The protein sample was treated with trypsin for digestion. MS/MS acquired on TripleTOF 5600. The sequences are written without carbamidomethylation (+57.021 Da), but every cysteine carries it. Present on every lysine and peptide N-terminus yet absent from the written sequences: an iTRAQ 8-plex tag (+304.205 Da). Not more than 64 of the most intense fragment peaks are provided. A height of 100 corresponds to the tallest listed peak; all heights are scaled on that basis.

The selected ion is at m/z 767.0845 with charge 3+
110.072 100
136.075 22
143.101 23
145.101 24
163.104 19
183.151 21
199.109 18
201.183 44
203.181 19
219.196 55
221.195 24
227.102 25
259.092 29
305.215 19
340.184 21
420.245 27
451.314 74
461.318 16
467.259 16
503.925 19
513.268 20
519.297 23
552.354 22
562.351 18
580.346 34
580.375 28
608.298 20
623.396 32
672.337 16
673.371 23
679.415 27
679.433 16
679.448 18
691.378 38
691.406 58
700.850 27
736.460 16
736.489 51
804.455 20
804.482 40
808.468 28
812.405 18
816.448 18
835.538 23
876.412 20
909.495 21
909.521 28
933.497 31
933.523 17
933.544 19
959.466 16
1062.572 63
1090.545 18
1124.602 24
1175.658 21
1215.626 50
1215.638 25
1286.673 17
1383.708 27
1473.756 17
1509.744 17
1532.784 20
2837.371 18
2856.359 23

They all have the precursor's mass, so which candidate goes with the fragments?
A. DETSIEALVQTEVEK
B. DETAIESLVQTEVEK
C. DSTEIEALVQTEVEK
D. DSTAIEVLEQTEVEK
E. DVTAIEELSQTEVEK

Final answer: E, DVTAIEELSQTEVEK.

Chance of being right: 0.99
Labelled peaks:
m/z 451.314: y(1)
m/z 1062.572: b(7)
m/z 691.406: b(4)
m/z 804.482: b(5)
m/z 580.375: y(2)
m/z 808.468: y(4)
m/z 909.521: y(5)
m/z 420.245: b(1)
m/z 1124.602: y(7)
m/z 673.371: b(4)-H2O
m/z 519.297: y(6)++
m/z 1175.658: b(8)
m/z 305.215: tag ion
m/z 562.351: y(2)-H2O
m/z 1473.756: b(11)-H2O
m/z 933.523: b(6)
m/z 679.433: y(3)